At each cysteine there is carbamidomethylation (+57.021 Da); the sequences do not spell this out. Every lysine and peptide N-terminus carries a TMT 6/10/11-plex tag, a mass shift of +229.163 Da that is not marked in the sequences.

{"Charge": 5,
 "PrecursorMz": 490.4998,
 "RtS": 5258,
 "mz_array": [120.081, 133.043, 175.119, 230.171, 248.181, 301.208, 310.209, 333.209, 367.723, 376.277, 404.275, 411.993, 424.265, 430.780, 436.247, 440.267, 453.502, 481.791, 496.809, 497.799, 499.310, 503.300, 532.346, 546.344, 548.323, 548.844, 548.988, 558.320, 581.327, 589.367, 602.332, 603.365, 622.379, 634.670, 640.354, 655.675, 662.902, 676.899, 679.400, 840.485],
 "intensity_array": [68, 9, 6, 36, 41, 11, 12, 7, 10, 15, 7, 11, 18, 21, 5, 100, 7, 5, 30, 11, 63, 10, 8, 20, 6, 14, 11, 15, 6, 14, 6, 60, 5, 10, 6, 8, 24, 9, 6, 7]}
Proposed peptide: APIRPDIVNFVHTNLRK
Chance of being right: 99%
Alternative assignments: -
Chemical formula: C106[13C]8H188N30[15N]2O27 | Calculated monoisotopic mass: 2447.4531 Da | Intensity explained: 63% | Bonds covered: 9 of 16 | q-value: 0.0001 | Protein match: Large ribosomal subunit protein uL4 (Rpl4, Q9D8E6) | Protein positions: 30-46 | Taxon: Mus musculus | Measured neutral mass: 2447.463 Da | Residues the ladder does not order: P2-D6, T13-R16
Interpreted peaks:
- Imm-F, 120.081
- whole tag, 230.171
- b1, 301.208
- y6^3+, 333.209
- y1, 376.277
- y5^2+, 430.780
- b6^2+, 440.267
- b7^2+, 496.809
- y6^2+, 499.310
- b8^2+, 546.344
- y7^2+, 548.844
- b9^2+, 603.365
- y8^2+, 622.379
- b10^2+, 676.899
- y9^2+, 679.400

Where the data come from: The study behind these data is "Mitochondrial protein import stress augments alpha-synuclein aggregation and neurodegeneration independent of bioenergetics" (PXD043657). This sample is of Mus musculus origin. Experimental condition: material: spinal cord, Triton X-100 insoluble fraction; extract: 0.5% Triton X-100 insoluble fraction. The enzyme used for digestion was trypsin. The mass spectrometer used for acquisition was Orbitrap Fusion Lumos.